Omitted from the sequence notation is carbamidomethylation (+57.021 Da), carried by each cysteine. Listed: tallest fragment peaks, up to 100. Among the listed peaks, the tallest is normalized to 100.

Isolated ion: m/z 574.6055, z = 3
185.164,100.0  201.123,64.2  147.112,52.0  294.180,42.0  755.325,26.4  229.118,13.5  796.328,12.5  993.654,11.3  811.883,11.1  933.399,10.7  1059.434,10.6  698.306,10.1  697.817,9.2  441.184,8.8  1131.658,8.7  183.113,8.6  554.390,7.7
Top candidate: VLDLSNFHEDEEFK
Estimated probability: 99%
PTMs: none; Precursor mass error: +0.1 ppm; Bond coverage: 7 of 13; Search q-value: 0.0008; Protein match: Nuclear RNA export factor 1 (nxf-1, Q9XVS7); Position in protein: 205-218; Protein's organism: Caenorhabditis elegans
Ions assigned: y1 = 147.112, y2 = 294.180, y6 = 796.328, y7 = 933.399, y11^2 = 697.817, y12^2 = 755.325, y13^2 = 811.883, a2 = 185.164, int. LS-H2O = 183.113, int. LS = 201.123, int. LD = 229.118

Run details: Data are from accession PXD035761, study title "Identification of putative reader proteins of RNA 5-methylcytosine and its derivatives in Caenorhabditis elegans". organism=Caenorhabditis elegans. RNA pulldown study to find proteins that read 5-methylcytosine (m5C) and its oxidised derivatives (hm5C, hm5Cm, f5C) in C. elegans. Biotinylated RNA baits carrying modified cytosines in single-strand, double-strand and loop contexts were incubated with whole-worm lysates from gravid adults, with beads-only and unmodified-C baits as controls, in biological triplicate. Sample conditions: material: whole worm lysate, RNA bait pulldown; time: gravid adult; medium: NGM plates with E. coli HB101. Proteins were proteolysed with trypsin. Run on Q Exactive. Multiply charged fragments may be listed at their singly charged m/z, since the data were charge-deconvoluted.